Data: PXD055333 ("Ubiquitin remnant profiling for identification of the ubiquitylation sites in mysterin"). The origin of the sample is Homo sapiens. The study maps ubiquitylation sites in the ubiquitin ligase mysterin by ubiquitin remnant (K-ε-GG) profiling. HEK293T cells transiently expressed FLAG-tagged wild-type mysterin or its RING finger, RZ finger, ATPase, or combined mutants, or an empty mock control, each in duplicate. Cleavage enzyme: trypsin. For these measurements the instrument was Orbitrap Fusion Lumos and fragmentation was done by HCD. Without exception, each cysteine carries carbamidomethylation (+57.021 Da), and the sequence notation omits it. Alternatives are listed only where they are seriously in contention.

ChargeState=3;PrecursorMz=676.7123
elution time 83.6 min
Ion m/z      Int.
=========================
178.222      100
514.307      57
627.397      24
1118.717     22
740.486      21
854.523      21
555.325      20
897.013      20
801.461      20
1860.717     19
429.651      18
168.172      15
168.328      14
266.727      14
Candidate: VGSFSQNVELLNLLPK(gg)R [0.90]
Chemical formula: C90H150N26O27
Mass error: -0.6 ppm
Explained intensity: 32%
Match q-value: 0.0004
Protein: Caspase-2 (CASP2, P42575)
Location: 78-94
Observed mass: 2027.115 Da
Order not shown by the fragments: V1-L11, P15-R17
Peak annotations:
mz,ion
514.307,y3
627.397,y4
740.486,y5
854.523,y6